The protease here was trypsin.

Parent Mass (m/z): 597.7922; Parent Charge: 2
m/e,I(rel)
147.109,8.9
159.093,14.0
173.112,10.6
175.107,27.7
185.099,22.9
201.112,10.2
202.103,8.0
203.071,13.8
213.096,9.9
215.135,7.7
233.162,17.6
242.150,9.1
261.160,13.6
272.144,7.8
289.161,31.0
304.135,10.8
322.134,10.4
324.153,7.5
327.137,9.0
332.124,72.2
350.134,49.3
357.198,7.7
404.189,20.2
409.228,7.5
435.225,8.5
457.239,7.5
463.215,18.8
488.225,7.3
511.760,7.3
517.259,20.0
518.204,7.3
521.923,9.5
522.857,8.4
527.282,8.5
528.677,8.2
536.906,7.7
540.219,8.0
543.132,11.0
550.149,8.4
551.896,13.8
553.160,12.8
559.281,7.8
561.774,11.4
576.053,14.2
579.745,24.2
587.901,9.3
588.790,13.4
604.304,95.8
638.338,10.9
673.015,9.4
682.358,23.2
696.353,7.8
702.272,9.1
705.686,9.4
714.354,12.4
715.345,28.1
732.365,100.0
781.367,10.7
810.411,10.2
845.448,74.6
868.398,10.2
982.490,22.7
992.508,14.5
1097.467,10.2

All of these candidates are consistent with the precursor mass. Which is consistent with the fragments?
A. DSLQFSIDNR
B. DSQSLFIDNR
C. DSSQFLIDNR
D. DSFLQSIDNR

Best fit: D
b and y ions matched to peaks: 4 for A, 3 for B, 3 for C and 8 for D.

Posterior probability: 99%
Matched peaks:
242.150,int. LQ
261.160,int. FL
289.161,y2
322.134,a3
332.124,b3-H2O
350.134,b3
404.189,y3
435.225,a4
463.215,b4
588.790,p-H2O^2
604.304,y5
714.354,y6-H2O
715.345,y6-NH3
732.365,y6
845.448,y7
992.508,y8